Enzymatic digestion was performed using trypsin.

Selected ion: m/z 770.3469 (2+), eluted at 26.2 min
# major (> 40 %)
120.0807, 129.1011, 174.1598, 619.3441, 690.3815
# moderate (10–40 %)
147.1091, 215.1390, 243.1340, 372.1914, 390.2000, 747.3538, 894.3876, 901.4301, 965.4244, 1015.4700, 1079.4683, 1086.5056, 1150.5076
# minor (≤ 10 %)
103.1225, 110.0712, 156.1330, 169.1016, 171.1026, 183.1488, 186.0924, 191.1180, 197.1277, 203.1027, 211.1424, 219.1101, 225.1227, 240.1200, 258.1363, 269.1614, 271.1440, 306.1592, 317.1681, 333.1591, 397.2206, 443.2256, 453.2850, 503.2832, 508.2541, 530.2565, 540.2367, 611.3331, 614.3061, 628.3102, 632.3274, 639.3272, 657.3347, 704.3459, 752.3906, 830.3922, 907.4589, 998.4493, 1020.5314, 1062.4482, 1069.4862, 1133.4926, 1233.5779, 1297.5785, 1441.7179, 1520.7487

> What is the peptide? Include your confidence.
ELFANAM(ox)DEINEK (very likely)

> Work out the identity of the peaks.
y1-H2O+ 129.1011
imm F 120.0807
a2+ 215.1390
b2+ 243.1340
b3+ 390.2000
y9+ 1079.4683
b10+ 1150.5076
y8+ 965.4244
y7+ 894.3876
y6+ 747.3538
y9-CH4SO+ 1015.4700
b3-H2O+ 372.1914
y10-CH4SO+ 1086.5056
y8-CH4SO+ 901.4301
y11+ 1297.5785
y5+ 632.3274
y7-CH4SO+ 830.3922
y11-CH4SO+ 1233.5779
y4+ 503.2832
b2-H2O+ 225.1227
y9-NH3+ 1062.4482
b6-H2O+ 628.3102
b10-NH3+ 1133.4926
b4-H2O+ 443.2256
y9++ 540.2367